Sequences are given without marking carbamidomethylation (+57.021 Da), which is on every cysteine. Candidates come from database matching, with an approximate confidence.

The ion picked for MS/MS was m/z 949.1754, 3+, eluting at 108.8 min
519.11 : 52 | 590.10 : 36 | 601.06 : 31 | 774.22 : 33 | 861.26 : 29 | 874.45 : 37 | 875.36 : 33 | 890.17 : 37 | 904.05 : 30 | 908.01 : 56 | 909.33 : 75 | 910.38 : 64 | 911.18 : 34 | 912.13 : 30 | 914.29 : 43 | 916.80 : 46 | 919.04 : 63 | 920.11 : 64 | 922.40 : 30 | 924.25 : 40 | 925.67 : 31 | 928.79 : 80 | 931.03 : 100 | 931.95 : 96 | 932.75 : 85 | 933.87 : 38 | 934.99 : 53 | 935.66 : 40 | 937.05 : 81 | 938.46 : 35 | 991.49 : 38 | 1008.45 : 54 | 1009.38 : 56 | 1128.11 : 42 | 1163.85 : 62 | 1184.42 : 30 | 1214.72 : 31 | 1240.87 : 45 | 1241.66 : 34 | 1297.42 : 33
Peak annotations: 519.11 y5, 590.10 y6 +A, 774.22 y8 +AL, 919.04 y18 2+, 909.33 b9, 1008.45 b10 +V, 1128.11 b22 2+, 1163.85 b23 2+ +A
Best candidate: IAAQDLLLAVATDFQNESAVALATAATR selected as M+1 (confidence 55%); else another sequence or form (confidence 45%)
Precursor neutral mass: 2844.504 Da (M+1 peak)

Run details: The protease used was trypsin. Fragmentation type: CID. Low-resolution MS/MS; allow 0.5 m/z on fragment masses.